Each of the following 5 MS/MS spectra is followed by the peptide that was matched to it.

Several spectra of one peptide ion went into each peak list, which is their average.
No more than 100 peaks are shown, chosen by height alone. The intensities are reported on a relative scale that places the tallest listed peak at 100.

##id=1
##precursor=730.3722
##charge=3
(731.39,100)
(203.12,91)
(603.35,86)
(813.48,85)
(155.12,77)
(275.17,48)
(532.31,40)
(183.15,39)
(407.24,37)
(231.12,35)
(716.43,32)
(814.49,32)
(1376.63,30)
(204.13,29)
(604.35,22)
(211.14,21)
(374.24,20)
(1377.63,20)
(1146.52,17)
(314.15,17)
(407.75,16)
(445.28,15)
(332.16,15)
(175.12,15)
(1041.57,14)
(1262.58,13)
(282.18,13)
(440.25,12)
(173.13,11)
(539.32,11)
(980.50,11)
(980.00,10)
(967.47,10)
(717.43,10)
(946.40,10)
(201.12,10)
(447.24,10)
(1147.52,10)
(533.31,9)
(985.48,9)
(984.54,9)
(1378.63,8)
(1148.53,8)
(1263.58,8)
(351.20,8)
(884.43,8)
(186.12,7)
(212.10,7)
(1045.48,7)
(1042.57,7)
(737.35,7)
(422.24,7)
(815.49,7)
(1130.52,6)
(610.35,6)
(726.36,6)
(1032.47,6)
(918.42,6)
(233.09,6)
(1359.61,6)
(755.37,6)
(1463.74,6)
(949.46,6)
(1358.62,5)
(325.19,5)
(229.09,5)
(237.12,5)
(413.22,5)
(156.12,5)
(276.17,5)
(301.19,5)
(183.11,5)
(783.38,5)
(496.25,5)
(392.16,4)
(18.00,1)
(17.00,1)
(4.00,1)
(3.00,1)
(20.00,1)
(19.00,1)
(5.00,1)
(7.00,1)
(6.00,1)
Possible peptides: {"VMTVGTHGTTYGGNPLASAVAGK": 0.99}
Protein's organism: Escherichia coli
Fragment ions:
m/z 204.13: y2+
m/z 275.17: y3+
m/z 374.24: y4+
m/z 445.28: y5+
m/z 532.31: y6+
m/z 603.35: y7+
m/z 716.43: y8+
m/z 813.48: y9+
m/z 407.24: y9++
m/z 984.54: y11+
m/z 1041.57: y12+
m/z 1463.74: y16+
m/z 980.00: y21++
m/z 231.12: b2+
m/z 332.16: b3+
m/z 726.36: b7+
m/z 783.38: b8+
m/z 884.43: b9+
m/z 985.48: b10+
m/z 1262.58: b13+
m/z 1376.63: b14+
m/z 186.12: y2-H2O+
m/z 314.15: b3-H2O+
m/z 413.22: b4-H2O+
m/z 967.47: b10-H2O+
m/z 1130.52: b11-H2O+
m/z 1358.62: b14-H2O+
m/z 1359.61: b14-NH3+
m/z 949.46: b20-NH3++
m/z 203.12: a2+
m/z 173.13: internal-TV-CO
m/z 183.11: internal-TV-H2O
m/z 183.15: internal-PL-CO
m/z 201.12: internal-TV
m/z 211.14: internal-PL
m/z 212.10: internal-NP
m/z 229.09: internal-GGN
m/z 233.09: internal-MT
m/z 282.18: internal-PLA
m/z 325.19: internal-NPL
m/z 392.16: internal-YGGN
m/z 440.25: internal-PLASA
m/z 539.32: internal-PLASAV
m/z 276.17: y3+ isotope
m/z 407.75: y9++ isotope
m/z 533.31: y6+ isotope
m/z 604.35: y7+ isotope
m/z 717.43: y8+ isotope
m/z 814.49: y9+ isotope
m/z 815.49: y9+ 2nd isotope
m/z 980.50: y21++ isotope
m/z 1042.57: y12+ isotope
m/z 1263.58: b13+ isotope
m/z 1377.63: b14+ isotope
m/z 1378.63: b14+ 2nd isotope

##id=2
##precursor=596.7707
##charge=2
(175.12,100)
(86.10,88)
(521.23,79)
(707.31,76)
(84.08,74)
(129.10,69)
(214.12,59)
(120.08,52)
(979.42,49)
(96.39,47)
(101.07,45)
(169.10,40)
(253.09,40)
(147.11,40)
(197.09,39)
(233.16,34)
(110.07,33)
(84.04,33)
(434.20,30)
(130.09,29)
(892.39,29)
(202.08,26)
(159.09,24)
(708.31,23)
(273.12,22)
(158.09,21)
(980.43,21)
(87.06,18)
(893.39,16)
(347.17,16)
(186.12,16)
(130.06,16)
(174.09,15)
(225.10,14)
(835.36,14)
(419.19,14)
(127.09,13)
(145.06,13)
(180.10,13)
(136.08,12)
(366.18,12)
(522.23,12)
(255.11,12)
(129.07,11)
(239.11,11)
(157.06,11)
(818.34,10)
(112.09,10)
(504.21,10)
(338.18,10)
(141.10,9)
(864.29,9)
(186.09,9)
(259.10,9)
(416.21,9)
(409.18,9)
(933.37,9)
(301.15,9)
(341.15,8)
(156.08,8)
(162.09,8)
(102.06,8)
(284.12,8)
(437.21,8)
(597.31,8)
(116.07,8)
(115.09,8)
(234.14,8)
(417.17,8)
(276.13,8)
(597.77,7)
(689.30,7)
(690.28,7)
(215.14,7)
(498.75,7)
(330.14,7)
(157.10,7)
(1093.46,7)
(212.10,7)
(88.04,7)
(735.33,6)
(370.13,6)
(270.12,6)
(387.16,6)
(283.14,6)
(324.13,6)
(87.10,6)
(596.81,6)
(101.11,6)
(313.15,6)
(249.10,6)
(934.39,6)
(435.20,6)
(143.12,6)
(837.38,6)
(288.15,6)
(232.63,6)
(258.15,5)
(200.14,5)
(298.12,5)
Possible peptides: {"VNSGQWSSGDR": 0.99}
Fragment ions:
m/z 175.12: y1+
m/z 347.17: y3+
m/z 434.20: y4+
m/z 521.23: y5+
m/z 707.31: y6+
m/z 835.36: y7+
m/z 892.39: y8+
m/z 979.42: y9+
m/z 1093.46: y10+
m/z 214.12: b2+
m/z 301.15: b3+
m/z 158.09: y1-NH3+
m/z 273.12: y2-NH3+
m/z 330.14: y3-NH3+
m/z 417.17: y4-NH3+
m/z 504.21: y5-NH3+
m/z 689.30: y6-H2O+
m/z 690.28: y6-NH3+
m/z 818.34: y7-NH3+
m/z 409.18: y7-H2O++
m/z 197.09: b2-NH3+
m/z 283.14: b3-H2O+
m/z 284.12: b3-NH3+
m/z 341.15: b4-NH3+
m/z 186.12: a2+
m/z 259.10: internal-NSG
m/z 387.16: internal-NSGQ
m/z 84.04: Imm-Q-NH3
m/z 87.06: Imm-N
m/z 88.04: Imm-D
m/z 101.07: Imm-Q
m/z 112.09: Imm-R-NH3
m/z 159.09: Imm-W
m/z 435.20: y4+ isotope
m/z 522.23: y5+ isotope
m/z 708.31: y6+ isotope
m/z 893.39: y8+ isotope
m/z 980.43: y9+ isotope

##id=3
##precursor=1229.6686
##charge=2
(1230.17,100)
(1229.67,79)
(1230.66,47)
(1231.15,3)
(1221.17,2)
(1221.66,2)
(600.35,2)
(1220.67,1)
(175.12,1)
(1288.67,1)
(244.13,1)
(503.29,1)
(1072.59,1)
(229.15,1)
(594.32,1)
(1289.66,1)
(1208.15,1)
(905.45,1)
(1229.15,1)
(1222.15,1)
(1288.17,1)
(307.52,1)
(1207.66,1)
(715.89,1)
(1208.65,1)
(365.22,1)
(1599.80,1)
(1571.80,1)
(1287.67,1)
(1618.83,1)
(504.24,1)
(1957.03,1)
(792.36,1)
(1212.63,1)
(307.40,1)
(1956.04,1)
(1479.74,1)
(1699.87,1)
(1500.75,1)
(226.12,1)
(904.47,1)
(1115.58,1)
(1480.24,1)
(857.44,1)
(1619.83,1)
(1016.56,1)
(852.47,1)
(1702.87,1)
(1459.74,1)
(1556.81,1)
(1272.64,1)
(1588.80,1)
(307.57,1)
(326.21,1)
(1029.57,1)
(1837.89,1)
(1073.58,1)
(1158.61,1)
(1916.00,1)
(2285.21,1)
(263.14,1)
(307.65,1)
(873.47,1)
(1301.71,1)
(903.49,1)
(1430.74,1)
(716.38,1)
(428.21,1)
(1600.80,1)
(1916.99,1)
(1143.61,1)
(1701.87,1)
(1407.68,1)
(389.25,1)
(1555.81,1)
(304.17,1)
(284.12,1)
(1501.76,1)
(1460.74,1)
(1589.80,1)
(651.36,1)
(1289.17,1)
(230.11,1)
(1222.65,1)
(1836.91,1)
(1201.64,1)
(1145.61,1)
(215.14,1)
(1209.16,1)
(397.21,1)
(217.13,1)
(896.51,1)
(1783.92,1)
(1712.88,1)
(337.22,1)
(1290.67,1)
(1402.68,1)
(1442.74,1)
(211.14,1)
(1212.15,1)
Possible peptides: {"VFGILQALGEEREIGITELSQR": 0.99}
Protein's organism: Escherichia coli
Fragment ions:
m/z 175.12: y1+
m/z 503.29: y4+
m/z 903.49: y8+
m/z 1016.56: y9+
m/z 1145.61: y10+
m/z 1301.71: y11+
m/z 651.36: y11++
m/z 1430.74: y12+
m/z 715.89: y12++
m/z 304.17: b3+
m/z 1442.74: b13+
m/z 1956.04: b18+
m/z 1599.80: y14-NH3+
m/z 1712.88: y15-NH3+
m/z 1783.92: y16-NH3+
m/z 1220.67: parent-H2O++
m/z 1221.17: parent-NH3++
m/z 1229.67: parent++
m/z 716.38: y12++ isotope
m/z 1221.66: parent-NH3++ isotope
m/z 1222.15: parent-NH3++ 2nd isotope
m/z 1222.65: parent-NH3++ 3rd isotope
m/z 1230.17: parent++ isotope
m/z 1230.66: parent++ 2nd isotope
m/z 1231.15: parent++ 3rd isotope
m/z 1600.80: y14-NH3+ isotope
m/z 1957.03: b18+ isotope

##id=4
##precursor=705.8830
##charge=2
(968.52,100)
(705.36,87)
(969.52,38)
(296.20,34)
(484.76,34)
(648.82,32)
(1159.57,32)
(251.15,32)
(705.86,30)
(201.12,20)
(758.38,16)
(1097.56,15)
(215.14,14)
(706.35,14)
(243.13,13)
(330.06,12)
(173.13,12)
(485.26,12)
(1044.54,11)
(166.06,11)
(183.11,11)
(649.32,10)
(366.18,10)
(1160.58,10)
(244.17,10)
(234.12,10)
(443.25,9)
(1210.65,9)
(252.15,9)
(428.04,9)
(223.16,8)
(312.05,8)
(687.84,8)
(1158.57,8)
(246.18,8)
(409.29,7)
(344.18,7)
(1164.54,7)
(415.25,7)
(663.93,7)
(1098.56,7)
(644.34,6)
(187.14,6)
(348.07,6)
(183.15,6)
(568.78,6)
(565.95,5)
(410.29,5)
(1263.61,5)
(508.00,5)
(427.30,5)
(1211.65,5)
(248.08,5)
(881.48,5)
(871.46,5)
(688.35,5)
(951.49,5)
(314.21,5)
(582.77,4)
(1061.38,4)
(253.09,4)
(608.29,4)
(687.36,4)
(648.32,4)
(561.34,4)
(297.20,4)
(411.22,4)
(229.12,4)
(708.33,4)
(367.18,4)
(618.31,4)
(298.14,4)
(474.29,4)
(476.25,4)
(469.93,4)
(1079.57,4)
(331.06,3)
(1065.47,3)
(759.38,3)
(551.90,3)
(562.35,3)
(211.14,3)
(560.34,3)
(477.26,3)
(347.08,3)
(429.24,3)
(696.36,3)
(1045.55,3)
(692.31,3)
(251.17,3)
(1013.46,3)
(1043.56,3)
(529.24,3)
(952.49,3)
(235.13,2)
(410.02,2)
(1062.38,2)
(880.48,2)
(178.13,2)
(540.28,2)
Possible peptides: {"VTLEPINSQNAPK": 0.99}
Protein's organism: Escherichia coli
Fragment ions:
m/z 244.17: y2+
m/z 429.24: y4+
m/z 644.34: y6+
m/z 758.38: y7+
m/z 871.46: y8+
m/z 968.52: y9+
m/z 484.76: y9++
m/z 1097.56: y10+
m/z 1210.65: y11+
m/z 201.12: b2+
m/z 314.21: b3+
m/z 443.25: b4+
m/z 540.28: y5-NH3+
m/z 951.49: y9-NH3+
m/z 476.25: y9-NH3++
m/z 183.11: b2-H2O+
m/z 296.20: b3-H2O+
m/z 173.13: a2+
m/z 415.25: a4+
m/z 344.18: internal-TLE
m/z 297.20: b3-H2O+ isotope
m/z 485.26: y9++ isotope
m/z 759.38: y7+ isotope
m/z 952.49: y9-NH3+ isotope
m/z 969.52: y9+ isotope
m/z 1098.56: y10+ isotope
m/z 1211.65: y11+ isotope

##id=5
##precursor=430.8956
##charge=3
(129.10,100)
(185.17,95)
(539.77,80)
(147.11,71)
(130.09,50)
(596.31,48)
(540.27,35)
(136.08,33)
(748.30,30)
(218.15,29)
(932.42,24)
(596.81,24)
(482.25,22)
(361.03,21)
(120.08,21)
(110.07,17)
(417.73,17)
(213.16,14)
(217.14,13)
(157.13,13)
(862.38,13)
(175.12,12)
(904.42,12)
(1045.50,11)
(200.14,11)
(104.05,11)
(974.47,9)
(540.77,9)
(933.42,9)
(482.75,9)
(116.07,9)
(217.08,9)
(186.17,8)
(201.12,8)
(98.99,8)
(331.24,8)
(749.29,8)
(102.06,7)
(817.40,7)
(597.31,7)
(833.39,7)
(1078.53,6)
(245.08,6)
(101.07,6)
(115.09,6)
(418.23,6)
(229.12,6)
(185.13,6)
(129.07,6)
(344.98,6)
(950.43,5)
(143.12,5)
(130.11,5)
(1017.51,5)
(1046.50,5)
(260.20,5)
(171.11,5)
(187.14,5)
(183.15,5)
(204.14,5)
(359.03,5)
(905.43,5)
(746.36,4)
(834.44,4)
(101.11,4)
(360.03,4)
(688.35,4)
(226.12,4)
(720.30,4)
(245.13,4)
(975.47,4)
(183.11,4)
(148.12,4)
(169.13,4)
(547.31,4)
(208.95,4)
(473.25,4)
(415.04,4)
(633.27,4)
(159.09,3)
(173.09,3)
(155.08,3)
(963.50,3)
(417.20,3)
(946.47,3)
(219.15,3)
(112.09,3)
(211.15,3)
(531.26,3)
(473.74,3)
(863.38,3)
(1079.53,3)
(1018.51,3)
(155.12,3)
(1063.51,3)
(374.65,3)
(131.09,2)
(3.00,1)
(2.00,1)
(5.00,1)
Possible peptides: {"VIDEMRSELAK": 0.99}
Protein's organism: Escherichia coli
Fragment ions:
m/z 147.11: y1+
m/z 218.15: y2+
m/z 331.24: y3+
m/z 547.31: y5+
m/z 417.73: y7++
m/z 963.50: y8+
m/z 482.25: y8++
m/z 1078.53: y9+
m/z 539.77: y9++
m/z 596.31: y10++
m/z 213.16: b2+
m/z 129.10: y1-H2O+
m/z 130.09: y1-NH3+
m/z 200.14: y2-H2O+
m/z 201.12: y2-NH3+
m/z 946.47: y8-NH3+
m/z 473.25: y8-H2O++
m/z 473.74: y8-NH3++
m/z 531.26: y9-NH3++
m/z 185.17: a2+
m/z 157.13: internal-LA-CO
m/z 185.13: internal-LA
m/z 217.08: internal-SE
m/z 229.12: internal-ID
m/z 245.08: internal-DE
m/z 417.20: internal-EMR
m/z 101.11: Imm-K
m/z 102.06: Imm-E
m/z 104.05: Imm-M
m/z 112.09: Imm-R-NH3
m/z 130.11: y1-H2O+ isotope
m/z 131.09: y1-NH3+ isotope
m/z 148.12: y1+ isotope
m/z 186.17: a2+ isotope
m/z 219.15: y2+ isotope
m/z 418.23: y7++ isotope
m/z 482.75: y8++ isotope
m/z 540.27: y9++ isotope
m/z 540.77: y9++ 2nd isotope
m/z 596.81: y10++ isotope
m/z 597.31: y10++ 2nd isotope
m/z 1079.53: y9+ isotope

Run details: Sample from Escherichia coli. Peptide fragmentation: HCD.